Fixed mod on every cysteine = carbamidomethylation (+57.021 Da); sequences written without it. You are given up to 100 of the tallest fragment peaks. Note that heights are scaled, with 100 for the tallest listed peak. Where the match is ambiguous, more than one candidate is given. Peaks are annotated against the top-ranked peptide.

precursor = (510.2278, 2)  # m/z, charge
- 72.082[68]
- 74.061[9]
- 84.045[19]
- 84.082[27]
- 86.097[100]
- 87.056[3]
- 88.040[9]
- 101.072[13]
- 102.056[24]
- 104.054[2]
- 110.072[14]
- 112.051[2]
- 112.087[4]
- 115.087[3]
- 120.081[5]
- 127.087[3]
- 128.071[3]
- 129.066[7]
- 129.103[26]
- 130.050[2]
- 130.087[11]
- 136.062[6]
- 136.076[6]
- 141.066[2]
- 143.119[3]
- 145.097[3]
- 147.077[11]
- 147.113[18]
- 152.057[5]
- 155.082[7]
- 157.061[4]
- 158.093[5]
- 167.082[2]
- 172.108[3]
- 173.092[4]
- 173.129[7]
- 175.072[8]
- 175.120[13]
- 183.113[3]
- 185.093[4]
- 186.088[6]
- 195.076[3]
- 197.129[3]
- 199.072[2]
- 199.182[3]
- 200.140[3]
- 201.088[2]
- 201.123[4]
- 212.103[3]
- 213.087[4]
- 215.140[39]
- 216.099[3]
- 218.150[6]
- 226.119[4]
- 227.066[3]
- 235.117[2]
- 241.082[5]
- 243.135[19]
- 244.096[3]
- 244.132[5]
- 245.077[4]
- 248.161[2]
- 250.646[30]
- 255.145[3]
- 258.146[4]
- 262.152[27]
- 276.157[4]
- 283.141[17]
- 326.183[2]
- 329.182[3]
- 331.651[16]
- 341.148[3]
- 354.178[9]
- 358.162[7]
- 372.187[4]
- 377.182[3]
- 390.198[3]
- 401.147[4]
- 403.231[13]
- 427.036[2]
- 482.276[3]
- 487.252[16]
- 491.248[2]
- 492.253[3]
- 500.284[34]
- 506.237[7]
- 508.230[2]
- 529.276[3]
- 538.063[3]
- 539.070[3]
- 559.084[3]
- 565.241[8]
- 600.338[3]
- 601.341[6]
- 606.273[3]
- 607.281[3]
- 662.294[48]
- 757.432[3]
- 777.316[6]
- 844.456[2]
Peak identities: {"175.120": "y1+", "262.152": "y2+", "377.182": "y3+", "565.241": "y5+", "662.294": "y6+", "331.651": "y6++", "777.316": "y7+", "243.135": "b2+", "358.162": "b3+", "158.093": "y1-NH3+", "215.140": "a2+", "401.147": "internal DPGM", "84.045": "E-H2O immonium", "86.097": "L/I immonium", "88.040": "D immonium", "102.056": "E immonium", "104.054": "M immonium", "112.087": "R-NH3 immonium"}
Sequence: LEDPGMDSR, 99%
Calculated mass: 1018.4390 Da | Error: +2.0 ppm | Share of listed intensity explained: 39% | Stretches of unproven order: L1-E2, G5-M6

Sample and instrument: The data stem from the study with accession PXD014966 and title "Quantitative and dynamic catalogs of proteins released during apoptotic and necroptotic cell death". The sample comes from Homo sapiens. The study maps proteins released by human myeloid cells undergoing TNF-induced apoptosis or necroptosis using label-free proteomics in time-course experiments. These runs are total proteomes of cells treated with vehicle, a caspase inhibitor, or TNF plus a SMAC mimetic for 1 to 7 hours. The sample: treatment: vehicle (DMSO); time: 7 h; method: label-free. The peptides come from proteins digested with trypsin. Tandem mass spectra were obtained by HCD.